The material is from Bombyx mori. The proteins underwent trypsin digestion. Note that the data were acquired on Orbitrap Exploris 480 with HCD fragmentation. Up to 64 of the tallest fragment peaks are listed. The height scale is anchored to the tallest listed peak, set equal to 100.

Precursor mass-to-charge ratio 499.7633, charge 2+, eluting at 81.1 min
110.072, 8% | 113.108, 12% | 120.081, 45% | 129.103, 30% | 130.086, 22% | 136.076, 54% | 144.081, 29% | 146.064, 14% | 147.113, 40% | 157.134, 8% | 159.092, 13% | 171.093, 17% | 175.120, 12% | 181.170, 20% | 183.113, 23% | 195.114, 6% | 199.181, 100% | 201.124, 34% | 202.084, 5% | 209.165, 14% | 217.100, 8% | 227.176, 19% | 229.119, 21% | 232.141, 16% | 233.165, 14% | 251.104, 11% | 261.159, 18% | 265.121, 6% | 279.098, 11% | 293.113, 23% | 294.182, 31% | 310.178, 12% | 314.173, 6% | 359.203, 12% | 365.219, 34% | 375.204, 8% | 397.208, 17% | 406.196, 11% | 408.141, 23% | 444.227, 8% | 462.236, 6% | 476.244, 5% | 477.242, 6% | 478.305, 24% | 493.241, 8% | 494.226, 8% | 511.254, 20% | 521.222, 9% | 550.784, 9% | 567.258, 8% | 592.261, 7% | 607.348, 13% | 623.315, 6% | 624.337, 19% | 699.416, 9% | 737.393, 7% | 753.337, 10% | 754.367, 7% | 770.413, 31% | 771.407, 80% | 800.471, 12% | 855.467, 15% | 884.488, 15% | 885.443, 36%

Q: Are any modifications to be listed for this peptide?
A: Modifications to report: none.

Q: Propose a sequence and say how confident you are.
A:
1. LDYEIAFK	firm, 99%

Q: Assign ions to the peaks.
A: 147.113: y1 +K | 294.182: y2 +F | 365.219: y3 +A | 478.305: y4 +I | 607.348: y5 +E | 770.413: y6 +Y | 885.443: y7 +D | 229.119: b2 +LD | 521.222: b4 +YE | 129.103: y1-H2O | 130.086: y1-NH3 | 201.124: a2 | 314.173: internal EIA | 406.196: internal YEI | 408.141: internal DYE | 120.081: imm(F) | 136.076: imm(Y)
Likely interfering peptide: IIFLNSYK [z=2] - 227.176: b2 | 310.178: y2 | 397.208: y3 | 511.254: y4 | 624.337: y5 | 771.407: y6 | 884.488: y7